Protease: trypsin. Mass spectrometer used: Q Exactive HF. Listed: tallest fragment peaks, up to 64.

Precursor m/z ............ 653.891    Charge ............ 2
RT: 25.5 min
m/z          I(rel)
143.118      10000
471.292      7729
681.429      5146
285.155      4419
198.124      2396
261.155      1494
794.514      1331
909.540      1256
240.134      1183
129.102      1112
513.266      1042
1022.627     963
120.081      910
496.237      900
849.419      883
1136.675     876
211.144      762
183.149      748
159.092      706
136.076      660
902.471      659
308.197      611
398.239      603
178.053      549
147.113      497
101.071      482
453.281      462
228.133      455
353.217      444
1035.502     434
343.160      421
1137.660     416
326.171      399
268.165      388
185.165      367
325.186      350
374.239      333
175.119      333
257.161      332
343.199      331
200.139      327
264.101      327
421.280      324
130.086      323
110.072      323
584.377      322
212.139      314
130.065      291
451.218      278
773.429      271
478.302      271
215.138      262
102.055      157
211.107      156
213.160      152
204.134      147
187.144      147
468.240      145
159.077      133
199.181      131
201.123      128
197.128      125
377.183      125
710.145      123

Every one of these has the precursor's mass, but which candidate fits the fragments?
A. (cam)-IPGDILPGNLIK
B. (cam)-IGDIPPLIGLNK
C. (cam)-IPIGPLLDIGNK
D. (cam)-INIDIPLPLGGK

(cam)-INIDIPLPLGGK, choice D. Matched b and y ions: 4 for A, 6 for B, 4 for C and 14 for D.

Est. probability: 0.90
Peak annotations:
129.10	y1-H2O
130.09	y1-NH3
143.12	a1
147.11	y1
183.15	IP-CO internal
200.14	NI-CO internal
204.13	y2
211.14	IP internal
228.13	NI internal
257.16	a2
261.16	y3
268.17	PLG internal
285.16	b2
308.20	PLP internal
325.19	PLGG internal
326.17	DIP internal
343.16	NID internal
374.24	y4
398.24	b3
421.28	IPLP internal
471.29	y5
478.30	PLPLG internal
496.24	b4-NH3
513.27	b4
584.38	y6
681.43	y7
794.51	y8
909.54	y9
1022.63	y10
1136.68	y11